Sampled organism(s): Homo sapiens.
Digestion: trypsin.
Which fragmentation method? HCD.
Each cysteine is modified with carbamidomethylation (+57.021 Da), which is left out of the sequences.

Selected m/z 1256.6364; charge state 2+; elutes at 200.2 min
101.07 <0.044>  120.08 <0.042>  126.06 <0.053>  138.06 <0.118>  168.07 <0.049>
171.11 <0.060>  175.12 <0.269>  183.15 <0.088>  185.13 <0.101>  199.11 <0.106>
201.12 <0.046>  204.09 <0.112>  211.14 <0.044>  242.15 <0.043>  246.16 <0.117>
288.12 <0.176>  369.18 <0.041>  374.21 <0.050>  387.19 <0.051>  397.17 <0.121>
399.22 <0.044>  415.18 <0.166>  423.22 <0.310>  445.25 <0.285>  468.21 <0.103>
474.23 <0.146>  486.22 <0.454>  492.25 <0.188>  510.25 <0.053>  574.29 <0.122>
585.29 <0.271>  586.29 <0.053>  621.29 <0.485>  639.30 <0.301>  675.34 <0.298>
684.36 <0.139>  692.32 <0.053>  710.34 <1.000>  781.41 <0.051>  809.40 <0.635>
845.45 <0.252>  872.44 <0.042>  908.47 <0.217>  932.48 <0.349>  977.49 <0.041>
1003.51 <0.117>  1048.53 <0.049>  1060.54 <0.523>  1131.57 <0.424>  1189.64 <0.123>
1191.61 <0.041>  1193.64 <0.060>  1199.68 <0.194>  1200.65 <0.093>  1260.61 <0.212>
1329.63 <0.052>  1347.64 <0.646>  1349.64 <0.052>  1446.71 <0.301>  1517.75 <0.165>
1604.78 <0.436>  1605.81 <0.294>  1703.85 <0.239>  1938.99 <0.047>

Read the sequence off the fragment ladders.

Precursor m/z 1256.6364, charge 2+, neutral mass 2511.258 Da.

y-ion ladder, read starting at the C-terminus, from H2O plus a proton (19.018):
y1 175.12: +156.10 = R
y2 246.16: +71.04 = A
y3 374.21: +128.05 = Q
y4 445.25: +71.04 = A
y5 574.29: +129.04 = E
y6 675.34: +101.05 = T
y8 845.45: +170.11 = a mass that would fit A + V, or G + L/I
y9 932.48: +87.03 = S
y10 1003.51: +71.03 = A
y11 1060.54: +57.03 = G
y12 1131.57: +71.03 = A
y13 1260.61: +129.04 = E
y14 1347.64: +87.03 = S
y15 1446.71: +99.07 = V
y16 1517.75: +71.04 = A
y17 1604.78: +87.03 = S
y18 1703.85: +99.07 = V
Delta (MH+ - last y): 808.42 = an unassigned stretch

Here is the b series, read from the N-terminus and starting from a proton (1.007):
b 423.22: +422.21 = an unassigned stretch
b 510.25: +87.03 = S
b 639.30: +129.05 = E
b 710.34: +71.04 = A
b 809.40: +99.06 = V
b 908.47: +99.07 = V

What the steps support is [422.21 Da]SEAVVSAVSEAGAS[170.11 Da]TEAQAR; they leave the rest open.

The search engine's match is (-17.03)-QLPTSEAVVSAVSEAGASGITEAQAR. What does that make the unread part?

422.21 = (-17.03)-QLPT (calculated 422.217)
170.11 = GI (calculated 170.106)
Whole peptide: calculated 2511.245 Da, measured 2511.258.

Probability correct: 99%
Fragment assignments:
101.07  Imm-Q
171.11  internal-AV
175.12  y1
183.15  internal-LP-CO
199.11  internal-PT
211.14  internal-LP
246.16  y2
288.12  internal-SEA
374.21  y3
387.19  internal-SEAV
415.18  internal-PTSE
423.22  b4
445.25  y4
486.22  internal-PTSEA
492.25  b5-H2O
510.25  b5
574.29  y5
585.29  internal-PTSEAV
621.29  b6-H2O
639.30  b6
675.34  y6
692.32  b7-H2O
710.34  b7
781.41  a8
809.40  b8
845.45  y8
908.47  b9
932.48  y9
977.49  b10-H2O
1003.51  y10
1048.53  b11-H2O
1060.54  y11
1131.57  y12
1260.61  y13
1329.63  y14-H2O
1347.64  y14
1446.71  y15
1517.75  y16
1604.78  y17
1703.85  y18